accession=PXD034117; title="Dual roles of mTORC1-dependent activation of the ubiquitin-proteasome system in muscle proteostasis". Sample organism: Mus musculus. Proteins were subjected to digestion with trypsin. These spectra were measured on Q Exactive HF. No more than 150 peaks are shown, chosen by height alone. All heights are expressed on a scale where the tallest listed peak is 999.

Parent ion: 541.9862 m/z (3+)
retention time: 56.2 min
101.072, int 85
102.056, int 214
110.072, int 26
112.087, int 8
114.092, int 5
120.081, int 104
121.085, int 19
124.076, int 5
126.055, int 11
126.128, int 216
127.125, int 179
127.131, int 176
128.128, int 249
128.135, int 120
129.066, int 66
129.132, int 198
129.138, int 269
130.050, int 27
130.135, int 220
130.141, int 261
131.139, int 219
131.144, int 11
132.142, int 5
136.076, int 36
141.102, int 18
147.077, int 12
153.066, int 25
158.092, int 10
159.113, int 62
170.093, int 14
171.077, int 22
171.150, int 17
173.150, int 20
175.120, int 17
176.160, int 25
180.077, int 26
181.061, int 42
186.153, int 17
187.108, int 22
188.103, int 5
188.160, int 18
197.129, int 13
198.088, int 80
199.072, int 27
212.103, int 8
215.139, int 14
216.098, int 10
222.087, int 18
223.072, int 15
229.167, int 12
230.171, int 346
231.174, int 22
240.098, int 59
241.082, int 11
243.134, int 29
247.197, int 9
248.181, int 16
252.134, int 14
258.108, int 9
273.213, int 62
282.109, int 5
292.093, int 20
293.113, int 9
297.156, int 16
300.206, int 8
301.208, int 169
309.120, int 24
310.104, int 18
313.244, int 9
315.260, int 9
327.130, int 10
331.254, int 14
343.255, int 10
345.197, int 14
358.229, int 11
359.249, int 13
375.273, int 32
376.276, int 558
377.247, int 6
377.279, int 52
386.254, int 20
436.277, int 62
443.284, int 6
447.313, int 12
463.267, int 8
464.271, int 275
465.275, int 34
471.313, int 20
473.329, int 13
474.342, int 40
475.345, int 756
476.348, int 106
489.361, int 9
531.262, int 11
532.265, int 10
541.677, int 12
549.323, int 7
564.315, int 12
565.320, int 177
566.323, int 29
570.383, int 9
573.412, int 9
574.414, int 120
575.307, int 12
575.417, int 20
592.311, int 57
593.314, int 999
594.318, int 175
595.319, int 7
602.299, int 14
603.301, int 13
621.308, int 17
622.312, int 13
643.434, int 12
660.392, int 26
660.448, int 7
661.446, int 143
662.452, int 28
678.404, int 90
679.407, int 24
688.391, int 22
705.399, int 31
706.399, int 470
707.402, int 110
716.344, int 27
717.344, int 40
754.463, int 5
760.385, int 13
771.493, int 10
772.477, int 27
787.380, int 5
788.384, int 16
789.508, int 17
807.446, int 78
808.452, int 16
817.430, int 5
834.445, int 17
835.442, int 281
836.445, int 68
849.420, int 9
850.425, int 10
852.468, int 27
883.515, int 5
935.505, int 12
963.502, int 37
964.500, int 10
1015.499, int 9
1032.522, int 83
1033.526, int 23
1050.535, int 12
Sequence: (+229.16)-AYELEQSVVK(+229.16) [99%]
Modifications: a TMT 6/10/11-plex tag on the N-terminus and a TMT 6/10/11-plex tag on K10
Precursor error: +5.1 ppm
Cleavages seen: 9 of 9
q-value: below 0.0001
Observed mass: 1622.937 Da
Order not shown by the fragments: none
Peak labels: 593.31 b3+ | 475.35 y2+ | 376.28 y1+ | 706.40 b4+ | 230.17 tag ion | 835.44 b5+ | 464.27 b2+ | 129.14 reporter ion | 130.14 reporter ion | 128.13 reporter ion | 130.14 reporter ion | 131.14 reporter ion | 126.13 reporter ion | 102.06 immonium E | 129.13 reporter ion | 127.13 reporter ion | 565.32 a3+ | 127.13 reporter ion | 594.32 b3+ M+1 | 301.21 b1+ | 661.45 y4+ | 574.41 y3+ | 128.14 reporter ion | 707.40 b4+ M+1 | 476.35 y2+ M+1 | 678.40 a4+ | 101.07 immonium Q | 1032.52 b7-H2O+ | 198.09 internal-QS-H2O | 807.45 a5+ | 836.45 b5+ M+1 | 273.21 a1+ | 436.28 a2+ | 159.11 internal-SV-CO | 240.10 internal-EQ-H2O | 377.28 y1+ M+1 | 963.50 b6+ | 136.08 immonium Y | 465.28 b2+ M+1 | 243.13 internal-EL | 566.32 a3+ M+1 | 662.45 y4+ M+1 | 772.48 y5-NH3+ | 679.41 a4+ M+1 | 1033.53 b7-H2O+ M+1 | 231.17 tag ion M+1 | 688.39 b4-H2O+ | 187.11 internal-SV | 575.42 y3+ M+1 | 386.25 y5-H2O++ | 789.51 y5+ | 808.45 a5+ M+1 | 215.14 internal-EL-CO | 359.25 y1-NH3+ | 575.31 b3-H2O+ | 1050.54 b7+ | 935.51 a6+ | 643.43 y4-H2O+ | 131.14 reporter ion | 216.10 internal-QS | 964.50 b6+ M+1 | 771.49 y5-H2O+ | 258.11 internal-EQ | 293.11 internal-YE | 595.32 b3+ M+2 | 817.43 b5-H2O+ | 132.14 reporter ion M+1 | 188.10 internal-QS-CO